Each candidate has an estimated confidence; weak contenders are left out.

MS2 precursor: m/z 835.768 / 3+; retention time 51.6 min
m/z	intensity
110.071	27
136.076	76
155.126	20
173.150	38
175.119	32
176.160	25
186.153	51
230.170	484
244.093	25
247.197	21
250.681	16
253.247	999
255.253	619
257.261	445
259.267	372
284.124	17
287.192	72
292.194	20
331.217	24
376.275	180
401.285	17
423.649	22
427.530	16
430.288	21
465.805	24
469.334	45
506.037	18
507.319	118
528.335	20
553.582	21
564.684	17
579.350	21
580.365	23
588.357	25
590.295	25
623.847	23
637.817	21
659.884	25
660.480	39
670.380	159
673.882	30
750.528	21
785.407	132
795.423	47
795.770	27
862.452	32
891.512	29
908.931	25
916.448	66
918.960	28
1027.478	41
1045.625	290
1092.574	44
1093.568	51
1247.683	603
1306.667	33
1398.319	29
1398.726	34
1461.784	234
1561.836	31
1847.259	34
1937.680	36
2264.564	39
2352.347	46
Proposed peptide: (+229.16)-TK(+229.16)IEDSDVDQMDYMK(+229.16)
Conf.: secure, 99%
Runners-up: none in contention
Modified residues: a TMT 6/10/11-plex tag on the N-terminus, a TMT 6/10/11-plex tag on K2 and a TMT 6/10/11-plex tag on K15
Formula: C99[13C]12H180N21[15N]3O36S2
Calculated monoisotopic mass: 2504.2747 Da
Matched intensity: 41%
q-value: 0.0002
Stretches of unproven order: K2-I3, S6-D7
Ion assignments:
ion	m/z
b7	1247.683
intact tag	230.170
b5	1045.625
b9	1461.784
y1	376.275
y3	670.380
y4	785.407
y2	507.319
immonium Y	136.076
y5	916.448
b10++	795.423
y6-NH3	1027.478
a2	660.480
b8++	673.882
b1	331.217
b4++	465.805
b3++	401.285

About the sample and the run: The sample is from Lathyrus oleraceus subsp. oleraceus. Recorded for this sample: material: seed protein isolate. Digestion enzyme: trypsin. The mass spectrometer was Q Exactive.